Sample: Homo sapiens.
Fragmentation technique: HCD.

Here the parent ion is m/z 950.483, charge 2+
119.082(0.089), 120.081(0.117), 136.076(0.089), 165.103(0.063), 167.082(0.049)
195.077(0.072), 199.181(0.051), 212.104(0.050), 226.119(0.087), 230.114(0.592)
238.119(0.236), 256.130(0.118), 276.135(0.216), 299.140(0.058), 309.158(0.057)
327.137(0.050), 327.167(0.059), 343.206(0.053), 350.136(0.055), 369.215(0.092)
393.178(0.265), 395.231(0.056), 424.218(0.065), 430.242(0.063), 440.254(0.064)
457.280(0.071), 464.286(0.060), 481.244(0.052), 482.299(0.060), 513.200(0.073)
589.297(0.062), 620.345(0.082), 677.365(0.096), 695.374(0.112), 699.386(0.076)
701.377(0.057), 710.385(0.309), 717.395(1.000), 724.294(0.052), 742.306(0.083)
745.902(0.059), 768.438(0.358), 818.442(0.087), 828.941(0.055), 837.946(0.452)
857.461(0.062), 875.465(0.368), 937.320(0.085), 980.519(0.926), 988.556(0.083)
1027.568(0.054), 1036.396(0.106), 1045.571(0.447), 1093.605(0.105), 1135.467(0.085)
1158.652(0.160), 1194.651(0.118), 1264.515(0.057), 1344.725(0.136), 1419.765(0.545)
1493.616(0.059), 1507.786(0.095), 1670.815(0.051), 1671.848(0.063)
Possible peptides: {"TQYYGEIGIGTPPQTFK": "confident, 99%"}
Chemical formula: C88H130N20O27
Monoisotopic mass: 1898.9414 Da
Source protein: Renin (REN, P00797)
Position in protein: 84-100
Identified fragments:
ion	m/z
immonium F	120.081
immonium Y	136.076
b2-H2O	212.104
int(PQ)	226.119
b2	230.114
int(GTP-H2O)	238.119
int(GTP)	256.130
int(YY-CO)	299.140
int(PQT-H2O)	309.158
int(YY)	327.137
int(PQT)	327.167
int(YGE)	350.136
int(IGTP)	369.215
b3	393.178
y3	395.231
int(TPPQ)	424.218
int(YYGE)	513.200
y5	620.345
y6-H2O	699.386
y6	717.395
b6-H2O	724.294
b6	742.306
y7	818.442
y8-H2O	857.461
y8	875.465
y9	988.556
y10-H2O	1027.568
y10	1045.571
y11	1158.652
y13	1344.725
y14	1507.786